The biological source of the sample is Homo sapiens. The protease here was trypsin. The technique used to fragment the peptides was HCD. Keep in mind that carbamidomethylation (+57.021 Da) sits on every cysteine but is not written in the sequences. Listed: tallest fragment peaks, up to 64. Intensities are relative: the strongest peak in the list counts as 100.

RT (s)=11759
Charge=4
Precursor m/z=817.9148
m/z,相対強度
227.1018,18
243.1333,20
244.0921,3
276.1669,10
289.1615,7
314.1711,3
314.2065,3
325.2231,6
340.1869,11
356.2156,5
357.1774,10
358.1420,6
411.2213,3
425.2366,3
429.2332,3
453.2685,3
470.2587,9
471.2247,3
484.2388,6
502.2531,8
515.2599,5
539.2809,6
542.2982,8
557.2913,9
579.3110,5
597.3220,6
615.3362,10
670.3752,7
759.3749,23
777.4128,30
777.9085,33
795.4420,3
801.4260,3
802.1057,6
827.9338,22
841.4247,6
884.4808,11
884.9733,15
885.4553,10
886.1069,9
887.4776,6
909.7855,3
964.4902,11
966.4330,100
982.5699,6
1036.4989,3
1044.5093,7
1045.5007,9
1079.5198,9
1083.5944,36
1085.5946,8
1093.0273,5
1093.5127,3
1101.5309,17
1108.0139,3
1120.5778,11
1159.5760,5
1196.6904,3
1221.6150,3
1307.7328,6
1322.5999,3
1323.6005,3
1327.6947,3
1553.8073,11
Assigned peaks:
m/z 227.1018: internal PE
m/z 243.1333: b2
m/z 244.0921: internal EN
m/z 289.1615: y2
m/z 325.2231: internal PVK
m/z 340.1869: internal PEI
m/z 356.2156: b3
m/z 357.1774: internal STAP
m/z 358.1420: internal PEM
m/z 411.2213: internal APEI
m/z 425.2366: b4-H2O
m/z 453.2685: internal PEII
m/z 470.2587: internal EIIN
m/z 471.2247: internal PEML
m/z 515.2599: y4
m/z 542.2982: y9²⁺
m/z 597.3220: b6-H2O
m/z 615.3362: b6
m/z 759.3749: y6
m/z 777.4128: y13²⁺
m/z 777.9085: y13²⁺+i
m/z 827.9338: y14²⁺
m/z 841.4247: b8
m/z 884.4808: y15²⁺
m/z 885.4553: y22³⁺
m/z 887.4776: y7
m/z 964.4902: y16²⁺
m/z 1044.5093: y17²⁺
m/z 1083.5944: y9
m/z 1093.0273: y18-NH3²⁺
m/z 1101.5309: y18²⁺
m/z 1196.6904: y10
m/z 1327.6947: y11
m/z 1553.8073: y13
Proposed peptide: LEISTAPEIINCCLTPEMLPVKPFPENR
Assignment confidence: 0.99
Error: -1.2 ppm; Bonds covered: 17 of 27; Source protein: Dedicator of cytokinesis protein 8 (DOCK8, Q8NF50); Species: Homo sapiens; Precursor neutral mass: 3267.630 Da; Order not fixed by the main ion series: L1-E2, S4-A6, P7-E8, P16-E17, P20-V21, P23-F24, P25-E26, N27-R28